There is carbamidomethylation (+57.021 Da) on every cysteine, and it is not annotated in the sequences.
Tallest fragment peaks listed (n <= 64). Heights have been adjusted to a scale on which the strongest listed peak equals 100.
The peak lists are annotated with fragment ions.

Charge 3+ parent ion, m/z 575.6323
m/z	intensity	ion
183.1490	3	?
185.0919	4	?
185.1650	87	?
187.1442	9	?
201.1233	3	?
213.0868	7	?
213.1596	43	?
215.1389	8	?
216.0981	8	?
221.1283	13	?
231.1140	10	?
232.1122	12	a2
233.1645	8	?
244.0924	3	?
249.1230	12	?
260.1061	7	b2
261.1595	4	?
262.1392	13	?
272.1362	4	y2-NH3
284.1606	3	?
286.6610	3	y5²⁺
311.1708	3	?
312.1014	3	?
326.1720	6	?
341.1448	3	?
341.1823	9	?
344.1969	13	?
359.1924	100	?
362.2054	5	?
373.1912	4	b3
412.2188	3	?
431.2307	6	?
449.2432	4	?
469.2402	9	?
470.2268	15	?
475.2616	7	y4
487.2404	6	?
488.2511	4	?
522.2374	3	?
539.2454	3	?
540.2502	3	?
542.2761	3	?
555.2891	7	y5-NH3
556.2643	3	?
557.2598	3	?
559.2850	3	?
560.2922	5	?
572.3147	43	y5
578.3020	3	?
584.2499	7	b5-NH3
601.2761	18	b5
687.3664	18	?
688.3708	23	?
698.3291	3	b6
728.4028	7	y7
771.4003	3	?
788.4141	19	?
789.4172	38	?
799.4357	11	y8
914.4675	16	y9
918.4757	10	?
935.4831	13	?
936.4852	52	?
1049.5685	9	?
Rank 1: CVLNNPIDAGVPSVNR
ID confidence: very high
PTMs: only the fixed ones
Theoretical neutral mass: 1723.8676 Da
Cleavages seen: 9 of 15
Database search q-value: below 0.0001
Observed mass: 1723.875 Da
Stretches of unproven order: C1-V2, G10-V11, S13-R16
Likely also present: VLFTLSQPDK (2+), giving b2 213.1596, y2 262.1392, y3 359.1924, y6 687.3664, y7 788.4141, y8 935.4831

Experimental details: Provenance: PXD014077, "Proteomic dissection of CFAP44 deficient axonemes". Sample species: Leishmania mexicana MHOM/GT/2001/U1103. Conditions of this sample: strain: MHOM/GT/2001/U1103 Cas9 T7; material: flagellar skeletons (axonemes) of promastigotes; genotype: parental (Cas9 T7); extract: detergent- and salt-insoluble flagellar skeleton fraction. The digest was prepared with trypsin. These are HCD spectra acquired on Q Exactive.